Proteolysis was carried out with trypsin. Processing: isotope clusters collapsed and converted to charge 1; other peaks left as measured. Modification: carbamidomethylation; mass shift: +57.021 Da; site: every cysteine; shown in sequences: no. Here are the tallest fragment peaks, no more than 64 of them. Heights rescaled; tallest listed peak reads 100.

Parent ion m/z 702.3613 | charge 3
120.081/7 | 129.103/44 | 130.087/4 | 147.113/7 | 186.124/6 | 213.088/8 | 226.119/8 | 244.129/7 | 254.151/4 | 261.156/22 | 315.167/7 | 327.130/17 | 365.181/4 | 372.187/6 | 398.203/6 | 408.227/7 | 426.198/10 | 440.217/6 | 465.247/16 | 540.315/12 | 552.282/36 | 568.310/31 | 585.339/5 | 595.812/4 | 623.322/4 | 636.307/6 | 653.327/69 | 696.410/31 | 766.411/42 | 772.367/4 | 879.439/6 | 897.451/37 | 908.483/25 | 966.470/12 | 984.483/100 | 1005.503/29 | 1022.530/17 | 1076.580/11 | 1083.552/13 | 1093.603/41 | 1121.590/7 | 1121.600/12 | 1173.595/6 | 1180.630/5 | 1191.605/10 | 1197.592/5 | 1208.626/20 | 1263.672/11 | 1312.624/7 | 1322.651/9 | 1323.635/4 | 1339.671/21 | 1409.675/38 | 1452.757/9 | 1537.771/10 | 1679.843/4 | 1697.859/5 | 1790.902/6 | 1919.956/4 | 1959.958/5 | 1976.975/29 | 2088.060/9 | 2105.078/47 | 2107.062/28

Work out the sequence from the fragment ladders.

The precursor at m/z 702.3613 with charge 3+ has a neutral mass of 2104.062 Da.

The y ladder begins at 19.018 (water plus a proton) and is read from the C-terminus:
y1 147.113: +128.095 = K
y2 261.156: +114.043 = N
y3 408.227: +147.071 = F
y4 465.247: +57.020 = G
y5 552.282: +87.035 = S
y6 653.327: +101.045 = T
y7 766.411: +113.084 = L/I
y8 897.451: +131.040 = M
y9 984.483: +87.032 = S
y10 1083.552: +99.069 = V
y11 1197.592: +114.040 = N
y12 1312.624: +115.032 = D
y13 1409.675: +97.051 = P
y14 1537.771: +128.096 = K
y ion 1790.902: +253.131 = a stretch that the mass alone does not identify
y ion 1919.956: +129.054 = E
y ion 1976.975: +57.019 = G
Remainder from the last y ion to MH+: 128.09 = K

b ladder, starting at 1.007 for a proton, read from the N-terminus:
b2 186.124: +185.117 = a gap (could be G + K, in either order)
b3 315.167: +129.043 = E
b4 372.187: +57.020 = G
b6 568.310: +196.123 = a gap (could be P + V, in either order)
b7 696.410: +128.100 = K
b9 908.483: +212.073 = a gap (could be D + P, in either order)
b10 1022.530: +114.047 = N
b11 1121.590: +99.060 = V
b12 1208.626: +87.036 = S
b13 1339.671: +131.045 = M
b14 1452.757: +113.086 = L/I
b ion 1697.859: +245.102 = a gap (could be M + N, in either order)
Subtracting water and the last b ion from MH+: 389.20 = a stretch that the mass alone does not identify

The steps fix KGEG(196.123 Da)KPDNVSMLTSGFNK, where a mass stands for residues that they leave open. Any L could be I.

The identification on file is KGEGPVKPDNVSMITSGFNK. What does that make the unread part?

Gap 196.123 -> PV (196.121)
The whole peptide comes to 2104.062 Da, against 2104.062 measured.

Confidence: near certain
Assigned peaks: y1 at 147.113, y2 at 261.156, y3 at 408.227, y4 at 465.247, y5 at 552.282, y6 at 653.327, y7 at 766.411, y8 at 897.451, y9 at 984.483, y10 at 1083.552, y11 at 1197.592, y12 at 1312.624, y13 at 1409.675, y14 at 1537.771, y17 at 1790.902, y18 at 1919.956, y19 at 1976.975, b2 at 186.124, b3 at 315.167, b4 at 372.187, b6 at 568.310, b7 at 696.410, b9 at 908.483, b10 at 1022.530, b11 at 1121.590, b12 at 1208.626, b13 at 1339.671, b14 at 1452.757, b17 at 1697.859, y1-H2O at 129.103, y1-NH3 at 130.087, y2-NH3 at 244.129, y8-H2O at 879.439, y9-H2O at 966.470, y19-NH3 at 1959.958, b5-H2O++ at 226.119, b10-NH3 at 1005.503, b12-NH3 at 1191.605, b12-H2O++ at 595.812, b13-NH3 at 1322.651, b17-H2O at 1679.843, a6 at 540.315, a11 at 1093.603, a12 at 1180.630, p at 2105.078, PD internal at 213.088, GPV internal at 254.151, PDN internal at 327.130, PDNV internal at 426.198, imm. F at 120.081